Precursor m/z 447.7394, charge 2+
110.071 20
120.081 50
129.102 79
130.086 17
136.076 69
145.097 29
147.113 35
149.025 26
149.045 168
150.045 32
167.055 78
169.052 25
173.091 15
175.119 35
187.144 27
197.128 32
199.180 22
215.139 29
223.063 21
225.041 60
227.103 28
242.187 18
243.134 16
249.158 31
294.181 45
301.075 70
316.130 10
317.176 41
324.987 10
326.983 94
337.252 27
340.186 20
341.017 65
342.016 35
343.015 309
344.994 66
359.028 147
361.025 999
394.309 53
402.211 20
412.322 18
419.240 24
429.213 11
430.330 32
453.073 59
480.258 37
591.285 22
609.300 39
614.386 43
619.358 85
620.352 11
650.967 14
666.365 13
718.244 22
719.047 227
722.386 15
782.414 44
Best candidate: ATIEWFK
Confidence: 0.90
Modified residues: none | Molecular formula: C44H63N9O11 | Theoretical neutral mass: 893.4647 Da | Bond coverage: 5 of 6 | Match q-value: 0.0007 | Species: Apis mellifera | Observed mass: 893.464 Da | Stretches of unproven order: A1-T2
Fragment matches:
110.071 20 unknown
120.081 50 Imm-F
129.102 79 y1-H2O
130.086 17 y1-NH3
136.076 69 unknown
145.097 29 a2
147.113 35 y1
149.025 26 unknown
149.045 168 unknown
150.045 32 unknown
167.055 78 unknown
169.052 25 unknown
173.091 15 b2
175.119 35 unknown
187.144 27 unknown
197.128 32 unknown
199.180 22 unknown
215.139 29 unknown
223.063 21 unknown
225.041 60 unknown
227.103 28 unknown
242.187 18 unknown
243.134 16 unknown
249.158 31 unknown
294.181 45 y2
301.075 70 unknown
316.130 10 unknown
317.176 41 unknown
324.987 10 unknown
326.983 94 unknown
337.252 27 unknown
340.186 20 unknown
341.017 65 unknown
342.016 35 unknown
343.015 309 unknown
344.994 66 unknown
359.028 147 unknown
361.025 999 unknown
394.309 53 unknown
402.211 20 unknown
412.322 18 unknown
419.240 24 unknown
429.213 11 unknown
430.330 32 unknown
453.073 59 unknown
480.258 37 y3
591.285 22 y4-H2O
609.300 39 y4
614.386 43 unknown
619.358 85 unknown
620.352 11 unknown
650.967 14 unknown
666.365 13 unknown
718.244 22 unknown
719.047 227 unknown
722.386 15 y5
782.414 44 unknown

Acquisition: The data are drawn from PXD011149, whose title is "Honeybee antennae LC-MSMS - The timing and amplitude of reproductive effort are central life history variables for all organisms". Sample origin: Apis mellifera. The digestion used trypsin. For these measurements the instrument was Q Exactive.